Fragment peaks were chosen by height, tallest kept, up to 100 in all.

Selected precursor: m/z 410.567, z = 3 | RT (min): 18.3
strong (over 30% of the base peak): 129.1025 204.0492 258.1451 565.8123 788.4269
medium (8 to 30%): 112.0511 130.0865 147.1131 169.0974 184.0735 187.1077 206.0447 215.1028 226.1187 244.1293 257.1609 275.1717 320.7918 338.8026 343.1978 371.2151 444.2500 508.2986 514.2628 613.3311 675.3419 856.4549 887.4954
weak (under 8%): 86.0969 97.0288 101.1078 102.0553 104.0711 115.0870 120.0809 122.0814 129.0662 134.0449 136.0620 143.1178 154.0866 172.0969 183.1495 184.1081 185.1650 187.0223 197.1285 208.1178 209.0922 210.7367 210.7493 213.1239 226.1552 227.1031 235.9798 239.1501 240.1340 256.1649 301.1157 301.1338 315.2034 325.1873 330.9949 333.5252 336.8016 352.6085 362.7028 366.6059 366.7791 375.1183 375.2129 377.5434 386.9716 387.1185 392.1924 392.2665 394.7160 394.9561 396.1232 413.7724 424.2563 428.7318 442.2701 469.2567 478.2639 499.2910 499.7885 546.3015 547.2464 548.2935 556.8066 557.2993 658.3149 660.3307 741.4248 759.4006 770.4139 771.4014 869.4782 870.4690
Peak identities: y1 at 147.1131, y2 at 275.1717, b2 at 258.1451, b4 at 514.2628, b5 at 613.3311, b6 at 741.4248, b6^2+ at 371.2151, b7 at 856.4549, b7^2+ at 428.7318, b8^2+ at 478.2639, y1-H2O at 129.1025, y1-NH3 at 130.0865, y2-H2O at 257.1609, b2-H2O at 240.1340, b6-NH3^2+ at 362.7028, b8-H2O^2+ at 469.2567, a1 at 102.0553, imm(K) at 101.1078
Peptide: EKQQVKDVQK, probability 0.98
Modified residues: none
Intensity explained: 30%
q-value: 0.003

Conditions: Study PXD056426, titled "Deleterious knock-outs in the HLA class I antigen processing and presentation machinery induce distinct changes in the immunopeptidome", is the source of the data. Organism of origin: Homo sapiens. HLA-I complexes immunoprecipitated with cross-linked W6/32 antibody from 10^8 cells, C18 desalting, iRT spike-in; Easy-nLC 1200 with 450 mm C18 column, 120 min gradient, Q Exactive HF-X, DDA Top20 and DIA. Experimental condition: strain: HAP1; material: cultured cells; extract: HLA class I immunopeptides (W6/32 immunoprecipitation). Cleaved with trypsin. MS/MS fragmentation: HCD.